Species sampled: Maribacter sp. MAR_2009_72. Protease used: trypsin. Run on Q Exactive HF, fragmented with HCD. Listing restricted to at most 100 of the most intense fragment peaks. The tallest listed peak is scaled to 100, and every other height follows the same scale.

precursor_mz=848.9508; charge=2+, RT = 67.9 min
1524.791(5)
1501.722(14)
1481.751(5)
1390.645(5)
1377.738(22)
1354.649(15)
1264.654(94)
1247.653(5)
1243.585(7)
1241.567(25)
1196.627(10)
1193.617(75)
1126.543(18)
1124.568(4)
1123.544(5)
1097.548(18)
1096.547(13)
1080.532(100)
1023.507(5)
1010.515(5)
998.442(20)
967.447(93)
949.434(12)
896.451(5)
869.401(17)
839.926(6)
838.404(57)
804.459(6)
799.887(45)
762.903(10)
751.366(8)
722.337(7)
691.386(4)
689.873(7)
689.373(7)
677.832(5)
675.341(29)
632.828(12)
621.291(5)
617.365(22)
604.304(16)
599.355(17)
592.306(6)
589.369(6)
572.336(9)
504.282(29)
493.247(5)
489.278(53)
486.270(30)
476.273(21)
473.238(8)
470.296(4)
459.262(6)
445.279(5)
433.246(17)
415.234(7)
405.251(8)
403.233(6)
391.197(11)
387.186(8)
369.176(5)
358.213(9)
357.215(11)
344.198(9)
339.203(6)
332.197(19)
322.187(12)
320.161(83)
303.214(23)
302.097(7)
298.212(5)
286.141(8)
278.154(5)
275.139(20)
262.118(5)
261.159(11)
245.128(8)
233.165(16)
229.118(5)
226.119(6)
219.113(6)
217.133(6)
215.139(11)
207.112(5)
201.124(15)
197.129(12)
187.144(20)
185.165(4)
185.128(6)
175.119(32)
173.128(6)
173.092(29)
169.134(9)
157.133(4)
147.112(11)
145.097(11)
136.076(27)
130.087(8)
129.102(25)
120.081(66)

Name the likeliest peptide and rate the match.
TAFIALLEYADGEKR [firm, 99%]

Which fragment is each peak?
| m/z | ion |
|---|---|
| 120.081 | immonium F |
| 136.076 | immonium Y |
| 145.097 | a2 |
| 157.133 | IA-28 internal |
| 173.092 | b2 |
| 175.119 | y1 |
| 185.128 | IA internal |
| 219.113 | AF internal |
| 233.165 | FI-28 internal |
| 261.159 | FI internal |
| 298.212 | IAL internal |
| 302.097 | DGE internal |
| 303.214 | y2 |
| 320.161 | b3 |
| 332.197 | AFI internal |
| 403.233 | AFIA internal |
| 405.251 | a4 |
| 415.234 | b4-18 |
| 433.246 | b4 |
| 445.279 | FIAL internal |
| 486.270 | b5-18 |
| 489.278 | y4 |
| 504.282 | b5 |
| 589.369 | a6 |
| 599.355 | b6-18 |
| 604.304 | y5 |
| 617.365 | b6 |
| 632.828 | y11(2+) |
| 675.341 | y6 |
| 689.373 | y12(2+) |
| 689.873 | y12(2+)+i |
| 762.903 | y13(2+) |
| 838.404 | y7 |
| 949.434 | y8-18 |
| 967.447 | y8 |
| 1080.532 | y9 |
| 1193.617 | y10 |
| 1264.654 | y11 |
| 1377.738 | y12 |

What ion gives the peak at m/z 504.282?
The peak at m/z 504.282 belongs to b5, i.e. the first 5 residues (TAFIA), charge 1+.

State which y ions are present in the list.
y1, y2, y4, y5, y6, y7, y8, y9, y10, y11, y12 and y13.

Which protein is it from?
Large ribosomal subunit protein uL2 (rplB, A0A1H4N920, Maribacter dokdonensis), residues 88 to 102 (not unique: other genes encoding it, 1).

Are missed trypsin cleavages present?
Yes, 1: after K14.